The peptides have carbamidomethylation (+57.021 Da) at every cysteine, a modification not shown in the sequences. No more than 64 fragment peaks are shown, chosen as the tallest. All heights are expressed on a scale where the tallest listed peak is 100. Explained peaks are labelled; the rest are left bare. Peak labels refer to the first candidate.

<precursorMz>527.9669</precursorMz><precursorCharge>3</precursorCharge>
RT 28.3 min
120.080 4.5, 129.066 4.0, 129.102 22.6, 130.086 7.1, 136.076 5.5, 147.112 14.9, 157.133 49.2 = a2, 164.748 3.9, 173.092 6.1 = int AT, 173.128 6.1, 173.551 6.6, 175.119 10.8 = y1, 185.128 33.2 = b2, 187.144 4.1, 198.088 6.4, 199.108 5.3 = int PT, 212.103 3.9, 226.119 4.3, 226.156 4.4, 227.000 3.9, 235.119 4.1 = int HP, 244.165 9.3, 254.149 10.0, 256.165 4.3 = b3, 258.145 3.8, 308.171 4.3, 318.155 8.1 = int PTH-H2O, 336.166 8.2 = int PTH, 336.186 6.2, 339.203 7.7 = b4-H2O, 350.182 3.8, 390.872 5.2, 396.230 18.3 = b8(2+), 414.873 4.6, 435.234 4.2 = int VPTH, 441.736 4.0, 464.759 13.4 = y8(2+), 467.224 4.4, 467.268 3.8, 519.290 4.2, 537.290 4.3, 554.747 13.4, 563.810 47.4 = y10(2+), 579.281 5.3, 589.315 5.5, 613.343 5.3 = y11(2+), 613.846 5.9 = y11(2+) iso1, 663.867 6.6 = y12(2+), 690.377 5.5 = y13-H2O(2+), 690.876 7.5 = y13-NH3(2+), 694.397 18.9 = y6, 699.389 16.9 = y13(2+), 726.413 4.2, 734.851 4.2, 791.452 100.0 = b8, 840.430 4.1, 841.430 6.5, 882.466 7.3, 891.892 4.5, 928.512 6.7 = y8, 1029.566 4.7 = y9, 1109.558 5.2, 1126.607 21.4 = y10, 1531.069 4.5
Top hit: ALATVPTHPPTHALR - confident
Error: +0.1 ppm
Explained intensity: 64%
Backbone bonds with an ion: 9 of 14
Neutral mass: 1580.879 Da
Order taken from the database: A1-L2, P10-L14

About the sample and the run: The protease here was trypsin. Mass spectrometer: Orbitrap Fusion.